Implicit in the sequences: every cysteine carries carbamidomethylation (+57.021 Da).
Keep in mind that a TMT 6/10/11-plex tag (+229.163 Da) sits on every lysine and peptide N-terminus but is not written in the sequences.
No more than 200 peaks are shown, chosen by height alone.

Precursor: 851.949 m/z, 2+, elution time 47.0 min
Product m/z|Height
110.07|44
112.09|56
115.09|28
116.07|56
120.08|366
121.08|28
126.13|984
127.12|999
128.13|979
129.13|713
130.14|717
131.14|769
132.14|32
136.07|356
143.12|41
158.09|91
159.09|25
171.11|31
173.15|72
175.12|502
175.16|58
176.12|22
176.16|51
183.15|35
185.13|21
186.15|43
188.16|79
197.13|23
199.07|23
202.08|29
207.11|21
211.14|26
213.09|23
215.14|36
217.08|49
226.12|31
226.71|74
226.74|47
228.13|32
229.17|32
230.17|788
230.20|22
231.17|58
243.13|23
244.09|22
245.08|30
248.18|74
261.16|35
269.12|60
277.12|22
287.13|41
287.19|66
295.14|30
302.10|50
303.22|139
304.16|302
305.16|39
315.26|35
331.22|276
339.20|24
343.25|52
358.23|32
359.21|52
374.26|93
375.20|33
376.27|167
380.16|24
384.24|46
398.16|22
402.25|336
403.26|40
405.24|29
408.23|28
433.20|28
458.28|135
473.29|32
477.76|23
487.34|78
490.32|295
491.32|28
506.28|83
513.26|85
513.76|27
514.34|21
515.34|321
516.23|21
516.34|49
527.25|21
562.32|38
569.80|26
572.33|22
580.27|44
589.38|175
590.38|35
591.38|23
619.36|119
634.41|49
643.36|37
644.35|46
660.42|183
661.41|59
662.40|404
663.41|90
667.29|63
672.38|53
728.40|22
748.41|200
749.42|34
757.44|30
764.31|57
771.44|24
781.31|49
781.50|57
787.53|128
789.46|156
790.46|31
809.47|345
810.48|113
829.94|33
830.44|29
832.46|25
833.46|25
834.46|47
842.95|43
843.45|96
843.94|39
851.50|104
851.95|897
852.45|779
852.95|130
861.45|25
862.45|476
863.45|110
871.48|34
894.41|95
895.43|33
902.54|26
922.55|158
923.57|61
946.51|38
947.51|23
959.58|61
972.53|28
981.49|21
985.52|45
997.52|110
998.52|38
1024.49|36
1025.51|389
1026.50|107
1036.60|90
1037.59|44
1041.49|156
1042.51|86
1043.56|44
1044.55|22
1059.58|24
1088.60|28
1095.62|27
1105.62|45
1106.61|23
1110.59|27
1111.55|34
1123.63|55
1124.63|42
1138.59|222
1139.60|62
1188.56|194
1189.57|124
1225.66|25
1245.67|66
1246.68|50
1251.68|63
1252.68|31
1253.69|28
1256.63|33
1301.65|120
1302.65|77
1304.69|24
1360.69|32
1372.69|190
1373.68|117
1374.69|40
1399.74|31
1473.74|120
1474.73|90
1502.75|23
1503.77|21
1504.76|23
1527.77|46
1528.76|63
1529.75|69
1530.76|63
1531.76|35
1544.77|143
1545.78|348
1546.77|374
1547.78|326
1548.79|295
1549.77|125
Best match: TALFFLNSFEER
Posterior probability: 0.99
Formula: C77[13C]4H120N17[15N]O22
Monoisotopic mass: 1701.8929 Da
Matched intensity: 58%
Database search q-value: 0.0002
Observed mass: 1701.883 Da
Identified fragments: 175.12 -> y1, 304.16 -> y2, 433.20 -> y3, 580.27 -> y4, 1041.49 -> y8, 1188.56 -> y9, 1301.65 -> y10, 1372.69 -> y11, 331.22 -> b1, 402.25 -> b2, 515.34 -> b3, 662.40 -> b4, 809.47 -> b5, 922.55 -> b6, 1036.60 -> b7, 1123.63 -> b8, 1399.74 -> b10, 158.09 -> y1-17, 287.13 -> y2-17, 764.31 -> y6-17, 384.24 -> b2-18, 1105.62 -> b8-18, 303.22 -> a1, 374.26 -> a2, 487.34 -> a3, 634.41 -> a4, 1095.62 -> a8, 851.95 -> p^2+, 375.20 -> internal FLN, 408.23 -> internal LFF, 112.09 -> imm(R-17), 120.08 -> imm(F), 230.17 -> whole tag, 126.13 -> reporter, 127.12 -> reporter, 128.13 -> reporter, 129.13 -> reporter, 130.14 -> reporter, 131.14 -> reporter, 121.08 -> imm(F) isotope, 132.14 -> reporter isotope, 176.12 -> y1 isotope, 231.17 -> whole tag isotope, 305.16 -> y2 isotope, 403.26 -> b2 isotope, 516.34 -> b3 isotope, 663.41 -> b4 isotope, 810.48 -> b5 isotope, 852.45 -> p^2+ isotope, 852.95 -> p^2+ 2nd isotope, 923.57 -> b6 isotope, 1037.59 -> b7 isotope, 1042.51 -> y8 isotope, 1106.61 -> b8-18 isotope, 1124.63 -> b8 isotope, 1189.57 -> y9 isotope, 1302.65 -> y10 isotope, 1373.68 -> y11 isotope, 1374.69 -> y11 2nd isotope

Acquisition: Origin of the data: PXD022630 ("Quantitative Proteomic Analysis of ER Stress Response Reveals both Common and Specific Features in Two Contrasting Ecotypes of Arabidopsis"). Derived from Arabidopsis thaliana. Conditions of this sample: material: whole seedlings. Proteins were subjected to digestion with trypsin. Instrument used: Q Exactive. Fragmentation used: HCD.